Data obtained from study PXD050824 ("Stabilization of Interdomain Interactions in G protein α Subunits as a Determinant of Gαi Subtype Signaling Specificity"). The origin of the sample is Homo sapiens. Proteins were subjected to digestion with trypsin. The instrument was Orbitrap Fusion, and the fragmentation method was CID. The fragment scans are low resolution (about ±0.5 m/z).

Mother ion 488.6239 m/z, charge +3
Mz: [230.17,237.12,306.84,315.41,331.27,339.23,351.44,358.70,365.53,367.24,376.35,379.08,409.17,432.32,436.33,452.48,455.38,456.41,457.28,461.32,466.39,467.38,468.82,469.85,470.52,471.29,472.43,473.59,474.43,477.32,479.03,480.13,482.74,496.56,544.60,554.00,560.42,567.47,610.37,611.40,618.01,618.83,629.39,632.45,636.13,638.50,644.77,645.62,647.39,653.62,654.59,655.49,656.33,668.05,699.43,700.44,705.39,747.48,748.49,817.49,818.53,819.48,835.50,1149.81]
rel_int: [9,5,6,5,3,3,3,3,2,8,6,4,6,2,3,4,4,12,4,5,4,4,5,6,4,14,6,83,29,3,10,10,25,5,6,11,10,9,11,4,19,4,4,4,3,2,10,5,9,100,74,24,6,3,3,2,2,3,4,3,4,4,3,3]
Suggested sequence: [TMT6plex]-TTQSTSRPK[TMT6plex]
P(correct): 0.99
Mods: a TMT 6/10/11-plex tag on the N-terminus and a TMT 6/10/11-plex tag on K9
Formula: C56[13C]8H112N16[15N]2O20
Precursor mass error: -0.7 ppm
Intensity explained: 32%
Cleavages seen: 8 of 8
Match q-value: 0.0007
Organism: Homo sapiens
Residues whose order the peaks leave open: none
What each peak is:
331.27,b1
376.35,y1
432.32,b2
455.38,y2-18
456.41,y2-17
457.28,y2-17 isotope
473.59,y2
474.43,y2 isotope
482.74,prec-18^3
496.56,b7^2
560.42,b3
567.47,y8^2
647.39,b4
748.49,b5
835.50,b6